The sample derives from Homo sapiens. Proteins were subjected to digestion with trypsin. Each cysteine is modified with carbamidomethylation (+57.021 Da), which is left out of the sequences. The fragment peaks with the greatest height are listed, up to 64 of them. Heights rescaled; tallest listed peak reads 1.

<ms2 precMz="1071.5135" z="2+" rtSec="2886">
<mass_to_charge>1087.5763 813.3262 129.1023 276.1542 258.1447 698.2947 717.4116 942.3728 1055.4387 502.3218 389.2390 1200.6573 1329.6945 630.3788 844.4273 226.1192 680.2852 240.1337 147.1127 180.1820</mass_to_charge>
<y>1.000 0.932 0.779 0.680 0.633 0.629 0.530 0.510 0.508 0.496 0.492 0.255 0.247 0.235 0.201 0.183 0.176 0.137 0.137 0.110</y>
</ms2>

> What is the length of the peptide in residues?
Residues: 18.

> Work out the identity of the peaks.
129.1023 → y1-H2O
147.1127 → y1
258.1447 → y2-H2O
276.1542 → y2
389.2390 → y3
502.3218 → y4
630.3788 → y5
680.2852 → b6-H2O
698.2947 → b6
717.4116 → y6
813.3262 → b7
844.4273 → y14 2+
942.3728 → b8
1055.4387 → b9
1087.5763 → y9
1200.6573 → y10
1329.6945 → y11

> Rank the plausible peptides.
#1 [Gln->pyro-Glu]-QLDDKDDEINQQSQLIEK: 99%

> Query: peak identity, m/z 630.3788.
The ion y5 accounts for m/z 630.3788: the last 5 residues (QLIEK), charge 1+.